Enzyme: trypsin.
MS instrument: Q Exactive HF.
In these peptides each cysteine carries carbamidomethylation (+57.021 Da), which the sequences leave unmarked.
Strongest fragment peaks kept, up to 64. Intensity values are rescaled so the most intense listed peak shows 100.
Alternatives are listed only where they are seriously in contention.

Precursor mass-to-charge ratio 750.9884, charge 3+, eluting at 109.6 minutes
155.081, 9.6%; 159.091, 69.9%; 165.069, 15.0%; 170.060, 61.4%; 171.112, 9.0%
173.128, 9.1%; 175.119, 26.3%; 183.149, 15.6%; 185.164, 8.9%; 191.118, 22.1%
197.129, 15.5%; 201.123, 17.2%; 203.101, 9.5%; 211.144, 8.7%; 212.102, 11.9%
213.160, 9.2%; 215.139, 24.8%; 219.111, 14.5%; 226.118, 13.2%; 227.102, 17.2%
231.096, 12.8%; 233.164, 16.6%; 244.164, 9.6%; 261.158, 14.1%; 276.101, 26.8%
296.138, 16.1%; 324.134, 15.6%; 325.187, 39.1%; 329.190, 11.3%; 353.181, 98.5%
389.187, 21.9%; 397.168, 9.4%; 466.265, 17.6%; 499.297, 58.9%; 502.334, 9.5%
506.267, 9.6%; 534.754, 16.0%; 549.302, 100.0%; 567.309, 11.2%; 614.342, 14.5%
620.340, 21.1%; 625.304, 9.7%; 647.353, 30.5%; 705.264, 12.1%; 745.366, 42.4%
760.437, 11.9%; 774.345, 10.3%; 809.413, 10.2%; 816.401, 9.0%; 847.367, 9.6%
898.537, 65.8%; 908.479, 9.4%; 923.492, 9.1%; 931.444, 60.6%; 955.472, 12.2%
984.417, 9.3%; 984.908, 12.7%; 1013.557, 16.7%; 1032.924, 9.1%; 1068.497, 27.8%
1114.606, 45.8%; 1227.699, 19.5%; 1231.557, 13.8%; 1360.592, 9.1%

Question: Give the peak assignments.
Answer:
imm. W: 159.091
y8: 931.444
y5: 499.297
y7: 745.366
internal-GIGP: 325.187
y9: 1068.497
y1: 175.119
y9^2: 534.754
y10: 1231.557
b6: 705.264
internal-PGG: 212.102
y3: 329.190
y14^2: 847.367
y17^2: 984.417
y11: 1360.592
y18^2: 1032.924

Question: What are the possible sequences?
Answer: WPGGCFADEYHWMDGIGPR
ID confidence: confident

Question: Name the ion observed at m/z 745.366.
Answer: At m/z 745.366: y7, corresponding to the last 7 residues (MDGIGPR), charge 1+.

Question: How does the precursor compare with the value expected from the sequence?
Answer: Against the calculated m/z of 750.9877, the error is +1.0 ppm.

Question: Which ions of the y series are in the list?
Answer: y1, y3, y5, y7, y8, y9, y10, y11, y14, y17 and y18.

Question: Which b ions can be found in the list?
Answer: b6.